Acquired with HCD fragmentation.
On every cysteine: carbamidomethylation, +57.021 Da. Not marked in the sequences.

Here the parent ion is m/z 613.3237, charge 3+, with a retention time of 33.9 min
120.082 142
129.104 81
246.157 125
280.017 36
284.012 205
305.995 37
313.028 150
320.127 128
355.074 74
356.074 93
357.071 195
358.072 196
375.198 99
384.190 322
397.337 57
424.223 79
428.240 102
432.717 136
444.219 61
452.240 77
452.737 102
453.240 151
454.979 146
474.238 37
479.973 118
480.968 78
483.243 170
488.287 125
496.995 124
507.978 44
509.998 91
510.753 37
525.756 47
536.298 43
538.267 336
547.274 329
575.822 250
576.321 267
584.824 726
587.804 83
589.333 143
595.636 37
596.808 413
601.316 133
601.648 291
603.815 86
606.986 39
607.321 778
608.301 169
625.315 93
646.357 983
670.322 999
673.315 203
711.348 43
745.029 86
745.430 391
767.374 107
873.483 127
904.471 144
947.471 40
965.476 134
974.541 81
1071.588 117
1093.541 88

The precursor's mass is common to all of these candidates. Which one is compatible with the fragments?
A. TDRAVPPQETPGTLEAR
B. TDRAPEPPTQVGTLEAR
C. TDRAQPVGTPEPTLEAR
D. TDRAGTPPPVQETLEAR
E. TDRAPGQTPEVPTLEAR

B (TDRAPEPPTQVGTLEAR).

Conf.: 99%
Assigned peaks: {"y2": 246.16, "y3": 375.20, "y4": 488.29, "y5": 589.33, "y6": 646.36, "y7": 745.43, "y8": 873.48, "y9": 974.54, "y10": 1071.59, "y10++": 536.30, "y11++": 584.82, "b4": 444.22, "b6": 670.32, "b7": 767.37, "b7++": 384.19, "b8++": 432.72, "b9": 965.48, "b9++": 483.24, "b10": 1093.54, "b10++": 547.27, "b11++": 596.81, "b12++": 625.32, "y8-H2O++": 428.24, "y11-H2O++": 575.82, "b9-H2O": 947.47, "b9-H2O++": 474.24, "b10-H2O++": 538.27, "b11-H2O++": 587.80, "precursor-H2O+++": 607.32, "internal PPTQ": 424.22, "y11-H2O++ isotope": 576.32}